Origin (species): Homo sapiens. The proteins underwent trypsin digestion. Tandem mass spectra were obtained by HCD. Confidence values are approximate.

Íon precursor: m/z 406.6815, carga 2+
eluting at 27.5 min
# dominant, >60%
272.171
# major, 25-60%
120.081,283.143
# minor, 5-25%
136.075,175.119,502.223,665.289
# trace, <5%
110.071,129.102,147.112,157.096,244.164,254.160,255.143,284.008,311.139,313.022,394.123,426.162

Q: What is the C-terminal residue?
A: R, arginine.

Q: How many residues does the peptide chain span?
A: 6 amino acid residues.

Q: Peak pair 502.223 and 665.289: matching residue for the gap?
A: The separation is 163.066, consistent with tyrosine (Y) at residue mass 163.063.

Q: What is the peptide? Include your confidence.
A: FYDDPR
Certainty: secure, 98%

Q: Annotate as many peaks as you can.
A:
175.119	y_1+
272.171	y_2+
502.223	y_4+
665.289	y_5+
311.139	b_2+
426.162	b_3+
254.160	y_2-H2O+
255.143	y_2-NH3+
283.143	a_2+
394.123	internal YDD
120.081	imm. F
136.075	imm. Y